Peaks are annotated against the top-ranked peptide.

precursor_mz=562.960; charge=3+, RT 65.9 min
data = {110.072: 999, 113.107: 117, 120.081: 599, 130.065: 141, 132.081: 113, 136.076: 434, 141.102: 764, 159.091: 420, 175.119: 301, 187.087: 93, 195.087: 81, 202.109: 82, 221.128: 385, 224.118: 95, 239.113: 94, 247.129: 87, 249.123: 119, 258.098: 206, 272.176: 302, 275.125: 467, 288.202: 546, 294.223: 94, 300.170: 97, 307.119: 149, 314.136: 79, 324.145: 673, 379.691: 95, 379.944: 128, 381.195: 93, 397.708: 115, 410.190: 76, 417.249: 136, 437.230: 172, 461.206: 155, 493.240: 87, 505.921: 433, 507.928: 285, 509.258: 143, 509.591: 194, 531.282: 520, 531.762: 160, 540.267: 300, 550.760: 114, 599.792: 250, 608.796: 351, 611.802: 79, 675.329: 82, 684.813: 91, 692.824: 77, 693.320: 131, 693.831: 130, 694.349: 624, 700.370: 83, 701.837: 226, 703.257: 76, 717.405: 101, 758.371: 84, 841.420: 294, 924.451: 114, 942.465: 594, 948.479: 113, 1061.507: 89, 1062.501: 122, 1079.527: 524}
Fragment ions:
110.072: imm H
324.145: int(WH)
694.349: y5
120.081: imm F
942.465: y7
288.202: y2
1079.527: y8
531.282: y4
275.125: int(HH)
136.076: imm Y
505.921: y11+++
159.091: imm W
221.128: int(TF-CO)
608.796: y9++
272.176: int(IW-CO)
175.119: y1
540.267: y8++
841.420: y6
599.792: y9-H2O++
701.837: y10++
437.230: int(IWH)
461.206: int(WHH)
417.249: y3
693.320: y10-NH3++
1062.501: y8-NH3
249.123: int(TF)
924.451: y7-H2O
300.170: int(IW)
239.113: int(HT)
1061.507: y8-H2O
247.129: int(HH-CO)
758.371: y11++
692.824: y10-H2O++
Interpretation: (carb)-KIWHHTFYNELR (90%)
Modifications: carbamylation on the N-terminus | Formula: C79H111N23O19 | Calculated mass: 1685.8427 Da | Intensity explained: 72% | Cleavages seen: 11 of 11 | Order not fixed by the main ion series: none

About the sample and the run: The sample comes from Homo sapiens. Sample conditions: material: cultured cells; method: SILAC triplex (light, medium, heavy), Q Exactive HCD DDA; mixed cell types: embryonic stem cells, embryonic stem cell-derived MSC, bone marrow-derived MSC; extract: nuclear protein fraction; fraction: 8. Fragmentation = HCD.